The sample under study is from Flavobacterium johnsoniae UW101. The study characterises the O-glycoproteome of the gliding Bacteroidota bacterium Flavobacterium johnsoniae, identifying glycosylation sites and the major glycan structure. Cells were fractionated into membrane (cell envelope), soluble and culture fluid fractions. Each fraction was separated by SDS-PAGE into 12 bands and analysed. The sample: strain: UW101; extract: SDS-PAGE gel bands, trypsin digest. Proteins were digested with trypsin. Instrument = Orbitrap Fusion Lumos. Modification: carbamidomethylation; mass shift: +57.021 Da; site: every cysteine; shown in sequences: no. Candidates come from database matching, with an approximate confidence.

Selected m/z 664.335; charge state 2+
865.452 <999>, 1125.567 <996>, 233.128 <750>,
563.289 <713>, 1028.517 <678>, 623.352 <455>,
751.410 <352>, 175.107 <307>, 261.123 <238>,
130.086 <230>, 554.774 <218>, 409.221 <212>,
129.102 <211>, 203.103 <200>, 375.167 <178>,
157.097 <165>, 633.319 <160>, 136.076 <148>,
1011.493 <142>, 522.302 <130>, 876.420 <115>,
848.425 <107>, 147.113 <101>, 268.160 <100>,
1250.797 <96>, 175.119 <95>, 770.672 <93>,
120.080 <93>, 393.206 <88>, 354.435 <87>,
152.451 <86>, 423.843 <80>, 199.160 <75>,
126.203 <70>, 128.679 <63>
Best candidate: TTPYNQTIYAR
Reliability: high, 99%
PTMs: none | Calculated mass: 1326.6568 Da | Explained intensity: 78% | Backbone bonds with an ion: 8 of 10 | Taxon: Flavobacterium johnsoniae | Observed mass: 1326.655 Da | Peptide ends: one end was not made by the enzyme | Stretches of unproven order: Y9-A10
Labelled peaks: 136.08 imm. Y, 175.11 a2, 175.12 y1, 203.10 b2, 233.13 int(PY-CO), 261.12 int(PY), 375.17 int(PYN), 409.22 y3, 522.30 y4, 554.77 y9-NH3^2, 563.29 y9^2, 623.35 y5, 751.41 y6, 848.43 y7-NH3, 865.45 y7, 1011.49 y8-NH3, 1028.52 y8, 1125.57 y9